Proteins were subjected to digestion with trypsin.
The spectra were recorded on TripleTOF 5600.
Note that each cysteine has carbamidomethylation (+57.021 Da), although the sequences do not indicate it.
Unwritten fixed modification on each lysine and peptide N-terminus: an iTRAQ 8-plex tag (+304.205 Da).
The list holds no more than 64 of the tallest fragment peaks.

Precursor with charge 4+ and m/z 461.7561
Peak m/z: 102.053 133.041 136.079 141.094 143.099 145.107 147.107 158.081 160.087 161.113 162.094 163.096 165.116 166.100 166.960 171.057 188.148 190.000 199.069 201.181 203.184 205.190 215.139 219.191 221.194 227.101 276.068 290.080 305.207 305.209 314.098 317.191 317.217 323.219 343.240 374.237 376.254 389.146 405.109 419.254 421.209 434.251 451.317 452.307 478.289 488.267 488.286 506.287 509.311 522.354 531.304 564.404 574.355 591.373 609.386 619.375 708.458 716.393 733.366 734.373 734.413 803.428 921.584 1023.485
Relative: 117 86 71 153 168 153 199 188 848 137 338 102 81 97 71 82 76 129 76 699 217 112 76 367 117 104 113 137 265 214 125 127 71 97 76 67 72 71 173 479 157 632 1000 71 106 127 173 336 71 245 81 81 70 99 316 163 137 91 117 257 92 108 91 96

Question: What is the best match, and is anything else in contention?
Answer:
1. NSLDCEIVSAK | 0.99

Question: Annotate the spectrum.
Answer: y1 451.317, y2 522.354, y3 609.386, y4 708.458, b1 419.254, b2 506.287, b3 619.375, b4 734.413, b6 1023.485, b2-H2O 488.286, b4-H2O 716.393, a2 478.289, a3 591.373, internal LDC 389.146, internal DCE 405.109

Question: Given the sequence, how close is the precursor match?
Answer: Computed m/z 461.7565, giving -1.0 ppm error.

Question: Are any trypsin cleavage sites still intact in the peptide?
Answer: None.

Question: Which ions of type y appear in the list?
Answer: y1, y2, y3 and y4.

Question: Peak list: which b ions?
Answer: b1, b2, b3, b4 and b6.